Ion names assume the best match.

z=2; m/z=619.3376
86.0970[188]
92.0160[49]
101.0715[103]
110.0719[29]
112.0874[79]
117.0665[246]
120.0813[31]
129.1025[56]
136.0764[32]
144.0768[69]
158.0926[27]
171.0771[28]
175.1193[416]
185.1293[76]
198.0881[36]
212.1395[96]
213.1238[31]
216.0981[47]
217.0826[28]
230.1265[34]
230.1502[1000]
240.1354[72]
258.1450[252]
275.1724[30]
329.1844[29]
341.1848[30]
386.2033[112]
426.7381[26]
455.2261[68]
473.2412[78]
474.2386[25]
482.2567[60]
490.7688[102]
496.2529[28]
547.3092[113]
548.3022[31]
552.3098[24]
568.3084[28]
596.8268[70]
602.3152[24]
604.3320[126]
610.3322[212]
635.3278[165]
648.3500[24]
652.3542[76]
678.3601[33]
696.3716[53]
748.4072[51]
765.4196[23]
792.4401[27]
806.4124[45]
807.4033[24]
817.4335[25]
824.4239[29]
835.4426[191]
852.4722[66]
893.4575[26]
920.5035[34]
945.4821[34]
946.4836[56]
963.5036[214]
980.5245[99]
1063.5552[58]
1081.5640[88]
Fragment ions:
y1 +R: 175.12
y5: 652.35
y7 +SI: 852.47
y7^2: 426.74
y8 +Q: 980.52
y8^2: 490.77
y9^2 +L: 547.31
b2 +(+57.02)-SL: 258.15
b3 +Q: 386.20
b4 +S: 473.24
b9: 1063.56
y1-NH3: 158.09
y5-NH3: 635.33
y6-NH3: 748.41
y7-NH3: 835.44
y8-NH3: 963.50
y8-NH3^2: 482.26
b2-H2O: 240.14
b4-H2O: 455.23
b5-H2O: 568.31
a1: 117.07
a2: 230.15
prec-H2O^2: 610.33
internal QS-H2O: 198.09
internal QS: 216.10
internal LQS: 329.18
immonium L/I: 86.10
immonium Q: 101.07
immonium R-NH3: 112.09
immonium F: 120.08
Candidates, best first:
- (+57.02)-SLQSISSFRR, medium, 75%
- something else, very low, 25%
Measured neutral mass: 1236.661 Da

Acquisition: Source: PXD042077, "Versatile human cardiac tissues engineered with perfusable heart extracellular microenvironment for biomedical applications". Sample: Sus scrofa domesticus. Protease: trypsin. How were the spectra acquired? On Q Exactive HF, using HCD.